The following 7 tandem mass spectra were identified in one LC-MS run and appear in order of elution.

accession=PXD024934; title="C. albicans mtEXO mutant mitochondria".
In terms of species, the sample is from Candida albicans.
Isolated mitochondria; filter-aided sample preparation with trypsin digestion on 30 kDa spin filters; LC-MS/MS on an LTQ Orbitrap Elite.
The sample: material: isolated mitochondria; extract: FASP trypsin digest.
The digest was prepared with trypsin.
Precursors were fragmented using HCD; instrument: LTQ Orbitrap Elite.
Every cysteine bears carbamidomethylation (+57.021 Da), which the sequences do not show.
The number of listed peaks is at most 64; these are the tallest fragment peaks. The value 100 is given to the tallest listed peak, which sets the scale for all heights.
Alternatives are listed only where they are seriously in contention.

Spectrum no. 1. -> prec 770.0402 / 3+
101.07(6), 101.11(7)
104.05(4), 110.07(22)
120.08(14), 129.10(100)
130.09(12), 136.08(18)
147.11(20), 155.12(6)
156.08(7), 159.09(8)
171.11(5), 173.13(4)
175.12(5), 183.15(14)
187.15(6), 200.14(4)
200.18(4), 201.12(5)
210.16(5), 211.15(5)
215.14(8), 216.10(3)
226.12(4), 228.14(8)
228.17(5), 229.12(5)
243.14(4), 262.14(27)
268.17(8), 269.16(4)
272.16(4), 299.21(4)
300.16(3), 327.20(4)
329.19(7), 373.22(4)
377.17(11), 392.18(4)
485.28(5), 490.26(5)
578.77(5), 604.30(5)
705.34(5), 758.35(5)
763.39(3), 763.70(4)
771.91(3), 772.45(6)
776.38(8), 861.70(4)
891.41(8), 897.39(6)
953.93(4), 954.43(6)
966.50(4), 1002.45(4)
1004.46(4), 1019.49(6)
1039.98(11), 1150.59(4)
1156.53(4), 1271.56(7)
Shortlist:
#1 KVATLYDMIDHQDATNLDDK picked at isotope +2	99%
PTMs: none
Elemental formula: C98H156N26O36S
Fragment annotation:
101.07(6) imm(Q), 101.11(7) a(1)
104.05(4) imm(M), 110.07(22) imm(H)
120.08(14) n/a, 129.10(100) y(1)-18
130.09(12) y(1)-17, 136.08(18) imm(Y)
147.11(20) y(1), 155.12(6) n/a
156.08(7) n/a, 159.09(8) n/a
171.11(5) int(VA), 173.13(4) n/a
175.12(5) n/a, 183.15(14) n/a
187.15(6) int(TL-28), 200.14(4) int(NL-28)
200.18(4) a(2), 201.12(5) int(ID-28)
210.16(5) b(2)-18, 211.15(5) b(2)-17
215.14(8) int(TL), 216.10(3) int(TN)
226.12(4) n/a, 228.14(8) int(NL)
228.17(5) b(2), 229.12(5) int(ID)
243.14(4) n/a, 262.14(27) y(2)
268.17(8) n/a, 269.16(4) n/a
272.16(4) int(VAT), 299.21(4) b(3)
300.16(3) n/a, 327.20(4) n/a
329.19(7) n/a, 373.22(4) n/a
377.17(11) y(3), 392.18(4) int(LYD)
485.28(5) n/a, 490.26(5) y(4)
578.77(5) y(10)(2+), 604.30(5) y(5)
705.34(5) y(6), 758.35(5) y(13)(2+)
763.39(3) n/a, 763.70(4) p-17(3+)
771.91(3) n/a, 772.45(6) n/a
776.38(8) y(7), 861.70(4) n/a
891.41(8) y(8), 897.39(6) y(15)(2+)
953.93(4) y(16)(2+), 954.43(6) y(16)(2+) 13C
966.50(4) n/a, 1002.45(4) y(9)-17
1004.46(4) y(17)(2+), 1019.49(6) n/a
1039.98(11) y(18)(2+), 1150.59(4) b(10)
1156.53(4) y(10), 1271.56(7) y(11)

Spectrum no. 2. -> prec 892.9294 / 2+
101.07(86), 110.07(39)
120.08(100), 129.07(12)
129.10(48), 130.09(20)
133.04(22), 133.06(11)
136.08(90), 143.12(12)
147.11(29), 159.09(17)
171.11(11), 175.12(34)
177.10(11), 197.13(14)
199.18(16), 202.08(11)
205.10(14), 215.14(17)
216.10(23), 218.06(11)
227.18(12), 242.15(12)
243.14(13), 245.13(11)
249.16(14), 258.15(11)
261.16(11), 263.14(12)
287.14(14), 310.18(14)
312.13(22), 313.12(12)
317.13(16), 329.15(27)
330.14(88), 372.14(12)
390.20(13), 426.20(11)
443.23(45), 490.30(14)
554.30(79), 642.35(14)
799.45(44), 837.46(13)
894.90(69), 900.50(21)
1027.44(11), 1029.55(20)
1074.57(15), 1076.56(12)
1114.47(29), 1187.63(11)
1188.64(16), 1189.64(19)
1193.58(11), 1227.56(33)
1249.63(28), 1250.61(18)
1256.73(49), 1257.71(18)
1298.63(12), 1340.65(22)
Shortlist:
#1 NSQIILSDENDPFYK picked at isotope +2	90%
PTMs: none
Elemental formula: C79H119N19O28
Fragment annotation:
101.07(86) imm(Q), 110.07(39) n/a
120.08(100) imm(F), 129.07(12) n/a
129.10(48) y(1)-18, 130.09(20) y(1)-17
133.04(22) n/a, 133.06(11) n/a
136.08(90) imm(Y), 143.12(12) n/a
147.11(29) y(1), 159.09(17) n/a
171.11(11) n/a, 175.12(34) n/a
177.10(11) n/a, 197.13(14) n/a
199.18(16) n/a, 202.08(11) b(2)
205.10(14) n/a, 215.14(17) n/a
216.10(23) n/a, 218.06(11) n/a
227.18(12) n/a, 242.15(12) n/a
243.14(13) n/a, 245.13(11) n/a
249.16(14) n/a, 258.15(11) n/a
261.16(11) n/a, 263.14(12) n/a
287.14(14) n/a, 310.18(14) y(2)
312.13(22) b(3)-18, 313.12(12) b(3)-17
317.13(16) n/a, 329.15(27) n/a
330.14(88) b(3), 372.14(12) n/a
390.20(13) n/a, 426.20(11) b(4)-17
443.23(45) b(4), 490.30(14) n/a
554.30(79) y(4), 642.35(14) n/a
799.45(44) n/a, 837.46(13) n/a
894.90(69) n/a, 900.50(21) n/a
1027.44(11) y(8), 1029.55(20) n/a
1074.57(15) n/a, 1076.56(12) n/a
1114.47(29) y(9), 1187.63(11) n/a
1188.64(16) n/a, 1189.64(19) n/a
1193.58(11) n/a, 1227.56(33) y(10)
1249.63(28) n/a, 1250.61(18) n/a
1256.73(49) n/a, 1257.71(18) n/a
1298.63(12) n/a, 1340.65(22) y(11)

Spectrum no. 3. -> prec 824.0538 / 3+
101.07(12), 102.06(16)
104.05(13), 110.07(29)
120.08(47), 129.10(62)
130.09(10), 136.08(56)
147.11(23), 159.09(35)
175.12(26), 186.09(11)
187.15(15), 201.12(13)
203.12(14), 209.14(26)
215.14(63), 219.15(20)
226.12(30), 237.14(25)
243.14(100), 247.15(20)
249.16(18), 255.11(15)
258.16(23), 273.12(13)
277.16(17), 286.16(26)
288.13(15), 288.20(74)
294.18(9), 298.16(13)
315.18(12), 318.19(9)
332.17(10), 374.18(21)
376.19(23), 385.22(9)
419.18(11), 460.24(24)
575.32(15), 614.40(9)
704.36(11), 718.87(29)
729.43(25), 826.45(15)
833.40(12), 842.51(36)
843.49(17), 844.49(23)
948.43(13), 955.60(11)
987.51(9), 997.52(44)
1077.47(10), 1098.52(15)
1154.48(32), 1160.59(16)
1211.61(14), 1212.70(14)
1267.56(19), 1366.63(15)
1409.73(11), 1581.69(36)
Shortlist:
#1 IEMVTWKPMFEEDEETADIR picked at isotope +1	99%
PTMs: none
Elemental formula: C108H165N25O37S2
Fragment annotation:
101.07(12) n/a, 102.06(16) imm(E)
104.05(13) imm(M), 110.07(29) n/a
120.08(47) imm(F), 129.10(62) n/a
130.09(10) n/a, 136.08(56) n/a
147.11(23) n/a, 159.09(35) imm(W)
175.12(26) y(1), 186.09(11) n/a
187.15(15) n/a, 201.12(13) n/a
203.12(14) n/a, 209.14(26) n/a
215.14(63) a(2), 219.15(20) n/a
226.12(30) n/a, 237.14(25) n/a
243.14(100) b(2), 247.15(20) n/a
249.16(18) n/a, 255.11(15) n/a
258.16(23) n/a, 273.12(13) n/a
277.16(17) n/a, 286.16(26) n/a
288.13(15) n/a, 288.20(74) y(2)
294.18(9) n/a, 298.16(13) n/a
315.18(12) n/a, 318.19(9) n/a
332.17(10) int(MVT), 374.18(21) b(3)
376.19(23) n/a, 385.22(9) y(3)-18
419.18(11) n/a, 460.24(24) n/a
575.32(15) y(5), 614.40(9) n/a
704.36(11) y(6), 718.87(29) n/a
729.43(25) n/a, 826.45(15) n/a
833.40(12) y(7), 842.51(36) n/a
843.49(17) n/a, 844.49(23) n/a
948.43(13) y(8), 955.60(11) n/a
987.51(9) n/a, 997.52(44) n/a
1077.47(10) y(9), 1098.52(15) n/a
1154.48(32) n/a, 1160.59(16) n/a
1211.61(14) n/a, 1212.70(14) n/a
1267.56(19) n/a, 1366.63(15) n/a
1409.73(11) n/a, 1581.69(36) y(13)

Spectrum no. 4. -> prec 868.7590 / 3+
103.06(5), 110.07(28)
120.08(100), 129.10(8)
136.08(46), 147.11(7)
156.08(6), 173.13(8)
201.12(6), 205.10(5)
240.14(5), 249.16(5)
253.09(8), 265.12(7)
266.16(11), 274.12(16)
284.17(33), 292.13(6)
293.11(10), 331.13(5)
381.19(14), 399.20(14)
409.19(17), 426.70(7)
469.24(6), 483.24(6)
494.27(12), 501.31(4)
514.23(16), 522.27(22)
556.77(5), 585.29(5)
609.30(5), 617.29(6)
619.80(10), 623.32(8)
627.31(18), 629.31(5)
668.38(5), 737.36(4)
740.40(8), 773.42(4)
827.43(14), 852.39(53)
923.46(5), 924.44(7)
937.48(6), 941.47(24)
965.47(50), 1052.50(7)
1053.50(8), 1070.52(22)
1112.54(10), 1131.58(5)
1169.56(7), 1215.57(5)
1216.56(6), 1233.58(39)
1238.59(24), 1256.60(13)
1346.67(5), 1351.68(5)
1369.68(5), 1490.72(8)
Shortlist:
#1 VGDHITGGDIFGSIYENSLLDDHK picked at isotope +2	99%
PTMs: none
Elemental formula: C114H172N30O40
Fragment annotation:
103.06(5) n/a, 110.07(28) imm(H)
120.08(100) imm(F), 129.10(8) a(2)
136.08(46) imm(Y), 147.11(7) y(1)
156.08(6) n/a, 173.13(8) int(SI-28)
201.12(6) int(SI), 205.10(5) b(4)(2+)
240.14(5) n/a, 249.16(5) n/a
253.09(8) int(DH), 265.12(7) int(YE-28)
266.16(11) y(2)-18, 274.12(16) int(FGS-18)
284.17(33) y(2), 292.13(6) int(FGS)
293.11(10) int(YE), 331.13(5) int(ENS)
381.19(14) y(3)-18, 399.20(14) y(3)
409.19(17) b(4), 426.70(7) b(9)(2+)
469.24(6) n/a, 483.24(6) b(10)(2+)
494.27(12) a(5), 501.31(4) n/a
514.23(16) y(4), 522.27(22) b(5)
556.77(5) b(11)(2+), 585.29(5) b(12)(2+)
609.30(5) y(5)-18, 617.29(6) y(10)(2+)
619.80(10) b(13)-18(2+), 623.32(8) b(6)
627.31(18) y(5), 629.31(5) n/a
668.38(5) n/a, 737.36(4) b(8)
740.40(8) y(6), 773.42(4) n/a
827.43(14) y(7), 852.39(53) b(9)
923.46(5) y(8)-18, 924.44(7) y(8)-17
937.48(6) a(10), 941.47(24) y(8)
965.47(50) b(10), 1052.50(7) y(9)-18
1053.50(8) y(9)-17, 1070.52(22) y(9)
1112.54(10) b(11), 1131.58(5) n/a
1169.56(7) b(12), 1215.57(5) y(10)-18
1216.56(6) y(10)-17, 1233.58(39) y(10)
1238.59(24) b(13)-18, 1256.60(13) b(13)
1346.67(5) y(11), 1351.68(5) b(14)-18
1369.68(5) b(14), 1490.72(8) y(13)

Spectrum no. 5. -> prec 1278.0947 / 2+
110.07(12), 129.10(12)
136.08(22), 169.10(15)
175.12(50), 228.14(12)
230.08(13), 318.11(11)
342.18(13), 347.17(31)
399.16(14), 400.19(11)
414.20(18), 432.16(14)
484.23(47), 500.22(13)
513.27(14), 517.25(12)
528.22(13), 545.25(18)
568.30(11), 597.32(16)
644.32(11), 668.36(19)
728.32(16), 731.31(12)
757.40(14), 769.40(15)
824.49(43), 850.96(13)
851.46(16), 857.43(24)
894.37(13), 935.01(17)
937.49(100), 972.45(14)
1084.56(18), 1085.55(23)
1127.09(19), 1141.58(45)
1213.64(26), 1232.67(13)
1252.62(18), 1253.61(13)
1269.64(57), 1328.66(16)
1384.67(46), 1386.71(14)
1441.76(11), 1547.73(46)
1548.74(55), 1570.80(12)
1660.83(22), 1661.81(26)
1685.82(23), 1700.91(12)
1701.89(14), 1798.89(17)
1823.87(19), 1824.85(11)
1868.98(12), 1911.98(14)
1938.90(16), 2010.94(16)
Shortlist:
#1 MADNLADYLYDQGFPATAIHGDR picked at isotope +1	99%
PTMs: none
Elemental formula: C112H164N30O37S
Fragment annotation:
110.07(12) imm(H), 129.10(12) n/a
136.08(22) imm(Y), 169.10(15) int(PA)
175.12(50) y(1), 228.14(12) int(NL)
230.08(13) int(DN), 318.11(11) b(3)
342.18(13) n/a, 347.17(31) y(3)
399.16(14) n/a, 400.19(11) n/a
414.20(18) int(ADNL), 432.16(14) b(4)
484.23(47) y(4), 500.22(13) n/a
513.27(14) n/a, 517.25(12) a(5)
528.22(13) b(5)-17, 545.25(18) b(5)
568.30(11) n/a, 597.32(16) y(5)
644.32(11) n/a, 668.36(19) y(6)
728.32(16) n/a, 731.31(12) b(7)
757.40(14) n/a, 769.40(15) y(7)
824.49(43) n/a, 850.96(13) n/a
851.46(16) n/a, 857.43(24) n/a
894.37(13) b(8), 935.01(17) n/a
937.49(100) y(9), 972.45(14) n/a
1084.56(18) y(10), 1085.55(23) n/a
1127.09(19) n/a, 1141.58(45) y(11)
1213.64(26) n/a, 1232.67(13) n/a
1252.62(18) y(12)-17, 1253.61(13) n/a
1269.64(57) y(12), 1328.66(16) n/a
1384.67(46) y(13), 1386.71(14) n/a
1441.76(11) n/a, 1547.73(46) y(14)
1548.74(55) y(14) 13C, 1570.80(12) n/a
1660.83(22) y(15), 1661.81(26) n/a
1685.82(23) n/a, 1700.91(12) n/a
1701.89(14) n/a, 1798.89(17) n/a
1823.87(19) y(16), 1824.85(11) n/a
1868.98(12) n/a, 1911.98(14) n/a
1938.90(16) y(17), 2010.94(16) n/a

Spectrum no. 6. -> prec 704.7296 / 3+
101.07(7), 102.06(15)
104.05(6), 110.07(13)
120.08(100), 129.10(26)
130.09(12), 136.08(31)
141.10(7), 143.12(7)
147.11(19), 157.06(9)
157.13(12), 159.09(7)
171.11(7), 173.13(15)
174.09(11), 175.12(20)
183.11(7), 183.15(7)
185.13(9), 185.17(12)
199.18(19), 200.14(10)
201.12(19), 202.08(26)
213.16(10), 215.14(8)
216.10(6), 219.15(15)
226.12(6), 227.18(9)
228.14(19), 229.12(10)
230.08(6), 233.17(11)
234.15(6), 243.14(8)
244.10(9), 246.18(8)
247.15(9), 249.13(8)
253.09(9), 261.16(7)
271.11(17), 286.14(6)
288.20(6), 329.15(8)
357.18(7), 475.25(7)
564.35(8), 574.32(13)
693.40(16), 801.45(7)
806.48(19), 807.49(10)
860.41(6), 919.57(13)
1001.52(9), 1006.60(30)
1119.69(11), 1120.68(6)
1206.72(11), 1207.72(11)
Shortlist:
#1 LLGSVILDEGIAENIVNDVK picked at isotope +1	90%
PTMs: none
Elemental formula: C93H159N23O32
Fragment annotation:
101.07(7) n/a, 102.06(15) imm(E)
104.05(6) n/a, 110.07(13) n/a
120.08(100) n/a, 129.10(26) y(1)-18
130.09(12) y(1)-17, 136.08(31) n/a
141.10(7) n/a, 143.12(7) n/a
147.11(19) y(1), 157.06(9) n/a
157.13(12) n/a, 159.09(7) n/a
171.11(7) n/a, 173.13(15) n/a
174.09(11) n/a, 175.12(20) n/a
183.11(7) n/a, 183.15(7) n/a
185.13(9) n/a, 185.17(12) n/a
199.18(19) a(2), 200.14(10) n/a
201.12(19) n/a, 202.08(26) n/a
213.16(10) n/a, 215.14(8) n/a
216.10(6) n/a, 219.15(15) n/a
226.12(6) n/a, 227.18(9) b(2)
228.14(19) n/a, 229.12(10) y(4)-18(2+)
230.08(6) n/a, 233.17(11) n/a
234.15(6) n/a, 243.14(8) n/a
244.10(9) n/a, 246.18(8) y(2)
247.15(9) n/a, 249.13(8) n/a
253.09(9) n/a, 261.16(7) n/a
271.11(17) n/a, 286.14(6) n/a
288.20(6) n/a, 329.15(8) n/a
357.18(7) n/a, 475.25(7) y(4)
564.35(8) n/a, 574.32(13) y(5)
693.40(16) n/a, 801.45(7) y(7)
806.48(19) n/a, 807.49(10) n/a
860.41(6) n/a, 919.57(13) n/a
1001.52(9) y(9), 1006.60(30) n/a
1119.69(11) n/a, 1120.68(6) n/a
1206.72(11) n/a, 1207.72(11) n/a

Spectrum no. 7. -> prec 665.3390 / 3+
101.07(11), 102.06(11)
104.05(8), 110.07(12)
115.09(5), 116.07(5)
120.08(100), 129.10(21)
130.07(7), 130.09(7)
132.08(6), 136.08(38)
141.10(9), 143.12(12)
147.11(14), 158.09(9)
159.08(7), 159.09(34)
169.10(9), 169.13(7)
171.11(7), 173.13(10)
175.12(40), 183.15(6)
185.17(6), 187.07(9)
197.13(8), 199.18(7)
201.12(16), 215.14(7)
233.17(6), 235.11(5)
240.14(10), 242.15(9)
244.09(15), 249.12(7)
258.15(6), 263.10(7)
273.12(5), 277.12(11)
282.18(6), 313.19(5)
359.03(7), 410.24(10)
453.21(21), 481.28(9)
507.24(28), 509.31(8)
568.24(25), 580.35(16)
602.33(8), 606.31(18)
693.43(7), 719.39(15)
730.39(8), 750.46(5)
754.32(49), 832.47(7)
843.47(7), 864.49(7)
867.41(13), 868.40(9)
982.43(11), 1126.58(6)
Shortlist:
#1 VPALQALGNFDIWDYDR picked at isotope +1	99%
PTMs: none
Elemental formula: C92H133N23O27
Fragment annotation:
101.07(11) imm(Q), 102.06(11) n/a
104.05(8) n/a, 110.07(12) n/a
115.09(5) n/a, 116.07(5) n/a
120.08(100) imm(F), 129.10(21) n/a
130.07(7) n/a, 130.09(7) n/a
132.08(6) n/a, 136.08(38) imm(Y)
141.10(9) int(PA-28), 143.12(12) int(LG-28)
147.11(14) n/a, 158.09(9) y(1)-17
159.08(7) n/a, 159.09(34) imm(W)
169.10(9) int(PA), 169.13(7) a(2)
171.11(7) int(LG), 173.13(10) n/a
175.12(40) y(1), 183.15(6) n/a
185.17(6) n/a, 187.07(9) n/a
197.13(8) b(2), 199.18(7) n/a
201.12(16) n/a, 215.14(7) n/a
233.17(6) n/a, 235.11(5) int(FD-28)
240.14(10) n/a, 242.15(9) int(LQ)
244.09(15) n/a, 249.12(7) n/a
258.15(6) n/a, 263.10(7) int(FD)
273.12(5) y(2)-17, 277.12(11) n/a
282.18(6) int(PAL), 313.19(5) int(ALQ)
359.03(7) n/a, 410.24(10) int(PALQ)
453.21(21) y(3), 481.28(9) int(PALQA)
507.24(28) n/a, 509.31(8) b(5)
568.24(25) y(4), 580.35(16) b(6)
602.33(8) n/a, 606.31(18) n/a
693.43(7) b(7), 719.39(15) n/a
730.39(8) n/a, 750.46(5) b(8)
754.32(49) y(5), 832.47(7) n/a
843.47(7) n/a, 864.49(7) b(9)
867.41(13) y(6), 868.40(9) n/a
982.43(11) y(7), 1126.58(6) n/a